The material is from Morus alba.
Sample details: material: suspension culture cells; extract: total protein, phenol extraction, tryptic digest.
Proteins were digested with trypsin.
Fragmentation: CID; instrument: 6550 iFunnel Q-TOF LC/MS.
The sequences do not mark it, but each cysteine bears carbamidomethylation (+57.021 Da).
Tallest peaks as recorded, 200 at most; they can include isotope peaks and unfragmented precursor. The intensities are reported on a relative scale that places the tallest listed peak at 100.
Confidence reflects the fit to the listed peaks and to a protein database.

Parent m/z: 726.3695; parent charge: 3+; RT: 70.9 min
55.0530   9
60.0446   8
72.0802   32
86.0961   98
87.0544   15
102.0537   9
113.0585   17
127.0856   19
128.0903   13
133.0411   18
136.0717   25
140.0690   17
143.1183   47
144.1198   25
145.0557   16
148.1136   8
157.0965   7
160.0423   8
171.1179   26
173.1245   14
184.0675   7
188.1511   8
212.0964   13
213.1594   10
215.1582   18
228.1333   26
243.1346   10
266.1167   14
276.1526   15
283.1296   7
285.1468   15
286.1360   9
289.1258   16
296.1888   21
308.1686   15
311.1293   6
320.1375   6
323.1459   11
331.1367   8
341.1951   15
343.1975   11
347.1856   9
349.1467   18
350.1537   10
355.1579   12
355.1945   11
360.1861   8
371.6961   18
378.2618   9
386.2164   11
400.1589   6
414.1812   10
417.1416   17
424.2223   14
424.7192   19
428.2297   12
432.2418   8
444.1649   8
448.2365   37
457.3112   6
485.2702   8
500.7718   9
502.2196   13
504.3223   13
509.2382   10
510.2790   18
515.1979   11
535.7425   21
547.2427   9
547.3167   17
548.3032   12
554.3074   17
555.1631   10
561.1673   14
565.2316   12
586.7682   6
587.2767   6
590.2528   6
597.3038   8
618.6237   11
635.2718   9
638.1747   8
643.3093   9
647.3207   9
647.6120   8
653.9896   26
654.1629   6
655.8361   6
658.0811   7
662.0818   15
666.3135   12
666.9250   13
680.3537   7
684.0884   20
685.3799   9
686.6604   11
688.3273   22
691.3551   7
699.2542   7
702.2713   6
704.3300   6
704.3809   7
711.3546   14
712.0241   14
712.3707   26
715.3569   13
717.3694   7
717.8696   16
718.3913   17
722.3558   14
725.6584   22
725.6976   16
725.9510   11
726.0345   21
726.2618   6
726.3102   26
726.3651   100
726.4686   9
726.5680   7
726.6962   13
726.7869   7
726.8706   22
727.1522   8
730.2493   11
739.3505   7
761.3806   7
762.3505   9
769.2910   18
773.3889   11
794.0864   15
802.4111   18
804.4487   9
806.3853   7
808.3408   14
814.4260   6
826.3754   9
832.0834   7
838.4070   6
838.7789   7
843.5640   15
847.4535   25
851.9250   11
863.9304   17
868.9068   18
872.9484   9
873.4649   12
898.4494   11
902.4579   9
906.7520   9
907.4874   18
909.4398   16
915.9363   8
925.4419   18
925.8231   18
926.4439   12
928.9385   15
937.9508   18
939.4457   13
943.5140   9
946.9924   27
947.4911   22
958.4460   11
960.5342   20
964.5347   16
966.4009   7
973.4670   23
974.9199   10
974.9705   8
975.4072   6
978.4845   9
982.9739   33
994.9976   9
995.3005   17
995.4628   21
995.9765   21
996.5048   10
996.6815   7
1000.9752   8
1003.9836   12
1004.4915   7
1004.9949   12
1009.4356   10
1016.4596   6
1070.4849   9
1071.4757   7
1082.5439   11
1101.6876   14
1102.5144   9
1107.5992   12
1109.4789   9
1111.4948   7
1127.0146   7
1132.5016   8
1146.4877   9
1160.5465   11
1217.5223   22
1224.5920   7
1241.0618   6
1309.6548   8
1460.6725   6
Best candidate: AVDFVAHQSDFLEK(carb)VTAEK
Estimated confidence: 30%
Measured neutral mass: 2176.087 Da
Peak assignments:
  726.3651 precursor(3+)
  86.0961 immonium L/I
  143.1183 a2
  448.2365 y4
  72.0802 immonium V
  847.4535 y7
  995.4628 y17-17(2+)
  535.7425 b10(2+)
  960.5342 y8
  937.9508 y16-17(2+)
  863.9304 y15-18(2+)
  554.3074 y9(2+)
  718.3913 y6
  547.3167 y5
  276.1526 y2
  308.1686 int. VAH
  424.2223 y7(2+)
  722.3558 b7-18
  726.6962 precursor(3+) iso1
  1004.9949 y17(2+) iso2
  1107.5992 y9
  1003.9836 y17(2+)
  102.0537 immonium E
  994.9976 y17-18(2+)
  347.1856 y3
  286.1360 b3
  1070.4849 b10
  872.9484 y15(2+)
  943.5140 y8-17
  915.9363 b16(2+)
  60.0446 immonium S
  1309.6548 y11
  1004.4915 y17(2+) iso1